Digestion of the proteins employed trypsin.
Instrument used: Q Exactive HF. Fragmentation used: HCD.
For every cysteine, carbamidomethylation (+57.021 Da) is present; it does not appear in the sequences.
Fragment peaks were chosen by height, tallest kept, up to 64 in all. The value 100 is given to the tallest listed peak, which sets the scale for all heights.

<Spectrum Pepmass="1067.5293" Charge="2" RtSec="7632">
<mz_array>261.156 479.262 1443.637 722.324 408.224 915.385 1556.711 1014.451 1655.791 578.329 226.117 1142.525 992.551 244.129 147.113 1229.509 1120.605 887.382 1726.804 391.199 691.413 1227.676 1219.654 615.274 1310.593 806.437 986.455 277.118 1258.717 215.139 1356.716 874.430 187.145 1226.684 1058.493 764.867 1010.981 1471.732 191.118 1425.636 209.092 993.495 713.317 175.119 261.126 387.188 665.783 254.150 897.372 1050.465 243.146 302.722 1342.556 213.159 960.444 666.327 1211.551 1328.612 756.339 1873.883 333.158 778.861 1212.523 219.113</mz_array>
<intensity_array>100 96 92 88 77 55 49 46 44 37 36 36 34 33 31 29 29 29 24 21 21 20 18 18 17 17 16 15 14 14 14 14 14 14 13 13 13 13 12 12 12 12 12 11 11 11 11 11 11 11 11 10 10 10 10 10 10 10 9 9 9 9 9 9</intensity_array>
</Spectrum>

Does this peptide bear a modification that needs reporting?
No, there is none to report.

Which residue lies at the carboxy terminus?
The residue is lysine (K).

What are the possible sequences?
ITGDFEDHVQSVDIVAFNK
Probability correct: 99%
Other contenders: none close

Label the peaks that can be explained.
y1 at 147.11, a2 at 187.15, int(AF-CO) at 191.12, int(IV) at 213.16, b2 at 215.14, int(AF) at 219.11, y2-H2O at 243.15, y2-NH3 at 244.13, b3-H2O at 254.15, y2 at 261.16, int(FE) at 277.12, int(AFN) at 333.16, b4 at 387.19, y3-NH3 at 391.20, y3 at 408.22, y4 at 479.26, y5 at 578.33, b11²⁺ at 615.27, y6 at 691.41, b13-H2O²⁺ at 713.32, b13²⁺ at 722.32, b14²⁺ at 778.86, y7 at 806.44, y15²⁺ at 874.43, a8 at 887.38, b8-H2O at 897.37, b8 at 915.39, y17²⁺ at 960.44, a9 at 986.46, y9 at 992.55, y18²⁺ at 1010.98, b9 at 1014.45, y10 at 1120.61, b10 at 1142.53, b11-H2O at 1211.55, b11-NH3 at 1212.52, y11 at 1219.65, b12-H2O at 1310.59, b12 at 1328.61, y12 at 1356.72, b13-H2O at 1425.64, b13 at 1443.64, y13 at 1471.73, b14 at 1556.71, b15 at 1655.79, b16 at 1726.80, b17 at 1873.88

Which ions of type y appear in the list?
y1, y2, y3, y4, y5, y6, y7, y9, y10, y11, y12, y13, y15, y17 and y18.